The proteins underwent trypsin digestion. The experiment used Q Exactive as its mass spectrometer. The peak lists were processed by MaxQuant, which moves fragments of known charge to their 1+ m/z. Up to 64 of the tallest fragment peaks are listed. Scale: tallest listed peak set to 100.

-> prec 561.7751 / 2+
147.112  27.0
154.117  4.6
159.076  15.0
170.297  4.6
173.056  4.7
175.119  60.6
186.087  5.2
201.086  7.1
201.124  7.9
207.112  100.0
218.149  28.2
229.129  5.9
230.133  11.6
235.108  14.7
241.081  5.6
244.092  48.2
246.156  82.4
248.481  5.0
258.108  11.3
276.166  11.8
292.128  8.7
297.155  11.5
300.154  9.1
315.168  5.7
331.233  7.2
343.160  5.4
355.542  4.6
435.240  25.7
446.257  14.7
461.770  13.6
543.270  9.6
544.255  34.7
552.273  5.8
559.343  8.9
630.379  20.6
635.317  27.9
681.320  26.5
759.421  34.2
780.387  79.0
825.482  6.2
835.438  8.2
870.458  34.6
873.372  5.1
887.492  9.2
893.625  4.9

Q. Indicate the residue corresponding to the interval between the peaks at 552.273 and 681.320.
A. The spacing comes out at 129.047. That corresponds to glutamate (E), residue mass 129.043.

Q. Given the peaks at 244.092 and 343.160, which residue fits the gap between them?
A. Gap 99.068: valine (V), residue mass 99.068.

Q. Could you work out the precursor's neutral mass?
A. Using (m/z − 1.00728) × 2, the mass is 1121.536 Da.

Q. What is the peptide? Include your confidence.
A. GN[Deamidated]AVVEFETR
Confidence: 0.99

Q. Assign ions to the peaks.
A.
b2 173.056
y1 175.119
b3 244.092
y2 276.166
a4 315.168
b4 343.160
y4 552.273
y5 681.320
y6 780.387

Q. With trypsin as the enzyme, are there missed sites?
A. Count: 0.

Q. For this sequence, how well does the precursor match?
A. Calculated m/z 561.7749 implies an error of +0.3 ppm.

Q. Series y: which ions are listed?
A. y1, y2, y4, y5 and y6.

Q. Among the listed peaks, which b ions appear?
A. b2, b3 and b4.